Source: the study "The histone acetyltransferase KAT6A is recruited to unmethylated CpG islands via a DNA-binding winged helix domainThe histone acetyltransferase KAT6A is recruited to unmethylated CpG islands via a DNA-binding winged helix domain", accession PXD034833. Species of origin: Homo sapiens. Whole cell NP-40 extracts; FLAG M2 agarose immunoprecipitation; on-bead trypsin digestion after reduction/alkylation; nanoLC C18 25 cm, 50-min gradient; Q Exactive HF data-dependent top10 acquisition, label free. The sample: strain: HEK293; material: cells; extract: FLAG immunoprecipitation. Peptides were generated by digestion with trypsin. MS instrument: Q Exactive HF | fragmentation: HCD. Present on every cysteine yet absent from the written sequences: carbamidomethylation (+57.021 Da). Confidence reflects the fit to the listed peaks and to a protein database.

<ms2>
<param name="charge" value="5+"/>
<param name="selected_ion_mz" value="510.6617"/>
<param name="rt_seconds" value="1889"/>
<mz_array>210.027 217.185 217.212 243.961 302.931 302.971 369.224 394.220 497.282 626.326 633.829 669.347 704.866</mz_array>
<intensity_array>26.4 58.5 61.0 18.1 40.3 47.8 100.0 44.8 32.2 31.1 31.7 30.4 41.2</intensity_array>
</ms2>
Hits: {"KHRGEKEAAGTTAAAGTGGATEQPPR": "uncertain, 60%"}
Precursor neutral mass: 2548.272 Da
Fragment assignments: y3 (369.224) | b14++ (704.866) | y4 (497.282) | b12++ (633.829) | y5 (626.326) | b13++ (669.347)